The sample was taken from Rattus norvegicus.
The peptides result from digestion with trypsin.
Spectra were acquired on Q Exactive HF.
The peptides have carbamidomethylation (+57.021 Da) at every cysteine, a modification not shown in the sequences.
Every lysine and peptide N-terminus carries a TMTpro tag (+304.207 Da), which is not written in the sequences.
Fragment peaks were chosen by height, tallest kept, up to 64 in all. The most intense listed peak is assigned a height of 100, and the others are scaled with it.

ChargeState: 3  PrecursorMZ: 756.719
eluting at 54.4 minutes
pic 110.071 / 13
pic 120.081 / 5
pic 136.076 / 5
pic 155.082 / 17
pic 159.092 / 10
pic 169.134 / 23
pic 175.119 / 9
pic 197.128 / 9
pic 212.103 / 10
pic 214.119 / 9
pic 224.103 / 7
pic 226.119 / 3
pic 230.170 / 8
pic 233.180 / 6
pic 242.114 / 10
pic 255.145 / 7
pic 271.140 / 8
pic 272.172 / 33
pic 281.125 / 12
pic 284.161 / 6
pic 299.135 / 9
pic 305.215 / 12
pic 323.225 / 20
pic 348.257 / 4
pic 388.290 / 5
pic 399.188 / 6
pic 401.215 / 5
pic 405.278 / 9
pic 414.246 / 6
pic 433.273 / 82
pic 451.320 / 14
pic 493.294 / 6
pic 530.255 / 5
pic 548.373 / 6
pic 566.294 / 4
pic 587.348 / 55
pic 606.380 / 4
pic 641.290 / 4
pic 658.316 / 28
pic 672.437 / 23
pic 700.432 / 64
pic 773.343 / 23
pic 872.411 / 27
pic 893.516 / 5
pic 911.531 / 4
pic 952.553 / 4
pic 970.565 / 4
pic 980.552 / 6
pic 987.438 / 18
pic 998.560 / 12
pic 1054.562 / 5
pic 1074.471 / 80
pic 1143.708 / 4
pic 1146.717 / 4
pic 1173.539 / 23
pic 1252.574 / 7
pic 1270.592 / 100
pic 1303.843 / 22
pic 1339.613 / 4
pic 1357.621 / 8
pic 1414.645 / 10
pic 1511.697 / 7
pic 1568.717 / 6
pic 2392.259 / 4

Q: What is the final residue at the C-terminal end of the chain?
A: Arginine (R).

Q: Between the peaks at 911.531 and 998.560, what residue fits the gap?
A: Measured gap 87.029 versus residue mass 87.032: a match to serine (S).

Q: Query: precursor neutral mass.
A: That works out to 2267.135 Da: (m/z − 1.00728) × 3.

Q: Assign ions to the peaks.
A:
| m/z | ion |
|---|---|
| 155.082 | internal PG |
| 169.134 | internal PV-CO |
| 175.119 | y1 |
| 197.128 | internal PV |
| 212.103 | internal GPG |
| 224.103 | internal PGS-H2O |
| 242.114 | internal PGS |
| 255.145 | y2-NH3 |
| 272.172 | y2 |
| 284.161 | internal SPV |
| 299.135 | internal GPGS |
| 305.215 | intact tag |
| 399.188 | internal PVSD |
| 401.215 | y3 |
| 405.278 | a1 |
| 433.273 | b1 |
| 530.255 | y4 |
| 587.348 | b3 |
| 641.290 | y5-NH3 |
| 658.316 | y5 |
| 672.437 | a4 |
| 700.432 | b4 |
| 773.343 | y6 |
| 872.411 | y7 |
| 893.516 | b7-H2O |
| 911.531 | b7 |
| 970.565 | a8 |
| 980.552 | b8-H2O |
| 987.438 | y8 |
| 998.560 | b8 |
| 1074.471 | y9 |
| 1173.539 | y10 |
| 1252.574 | y11-H2O |
| 1270.592 | y11 |
| 1339.613 | y12-H2O |
| 1357.621 | y12 |
| 1414.645 | y13 |
| 1511.697 | y14 |
| 1568.717 | y15 |

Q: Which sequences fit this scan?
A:
#1 QPGIGPGSPVSDVDQEEPR | near certain, 99%

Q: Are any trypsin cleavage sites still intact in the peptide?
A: No missed sites.